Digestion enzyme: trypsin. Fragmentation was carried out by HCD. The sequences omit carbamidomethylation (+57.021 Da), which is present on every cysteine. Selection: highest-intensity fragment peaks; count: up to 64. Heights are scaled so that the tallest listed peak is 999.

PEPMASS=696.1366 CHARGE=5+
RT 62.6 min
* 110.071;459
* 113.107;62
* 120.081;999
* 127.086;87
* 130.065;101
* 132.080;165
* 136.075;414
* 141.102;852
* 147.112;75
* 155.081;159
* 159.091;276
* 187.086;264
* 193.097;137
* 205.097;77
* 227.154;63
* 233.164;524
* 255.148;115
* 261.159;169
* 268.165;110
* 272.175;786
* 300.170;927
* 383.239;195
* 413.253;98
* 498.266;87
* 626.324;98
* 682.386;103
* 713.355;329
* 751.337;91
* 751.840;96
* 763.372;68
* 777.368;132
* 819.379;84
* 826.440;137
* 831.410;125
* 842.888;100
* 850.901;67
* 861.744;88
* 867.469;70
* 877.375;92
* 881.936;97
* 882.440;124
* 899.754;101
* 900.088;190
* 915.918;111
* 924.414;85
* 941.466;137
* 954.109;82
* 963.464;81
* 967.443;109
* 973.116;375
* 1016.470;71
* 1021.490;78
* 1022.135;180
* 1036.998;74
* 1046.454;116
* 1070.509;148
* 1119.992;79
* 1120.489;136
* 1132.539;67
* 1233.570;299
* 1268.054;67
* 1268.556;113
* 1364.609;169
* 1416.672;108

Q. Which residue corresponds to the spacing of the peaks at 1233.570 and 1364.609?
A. The match is methionine (M): gap 131.039, residue mass 131.040.

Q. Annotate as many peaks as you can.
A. 147.112 y(1) +K, 383.239 y(3) +HV, 498.266 y(4) +D, 626.324 y(5) +Q, 713.355 y(6) +S, 826.440 y(7) +I, 941.466 y(8) +D, 1070.509 y(9) +E, 1233.570 y(10) +Y, 1364.609 y(11) +M, 751.337 y(12)^2 +H, 915.918 y(15)^2 +TVE, 899.754 y(22)^3, 954.109 y(23)^3 +Y, 973.116 y(24)^3 +G, 1022.135 y(25)^3 +F, 300.170 b(2) +LW, 413.253 b(3) +L, 272.175 a(2), 205.097 int. FG, 233.164 int. LF-CO, 261.159 int. LF, 110.071 immonium H, 120.081 immonium F, 136.075 immonium Y, 159.091 immonium W, 751.840 y(12)^2+i, 900.088 y(22)^3+i

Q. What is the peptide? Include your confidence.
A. LWLFGYDEQRQPLTVEHMYEDISQDHVK
Confidence: 0.99
Other possibilities: none

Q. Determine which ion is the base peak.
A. It is immonium F at m/z 120.081: the immonium ion of phenylalanine.

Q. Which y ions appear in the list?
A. y1, y3, y4, y5, y6, y7, y8, y9, y10, y11, y12, y15, y22, y23, y24 and y25.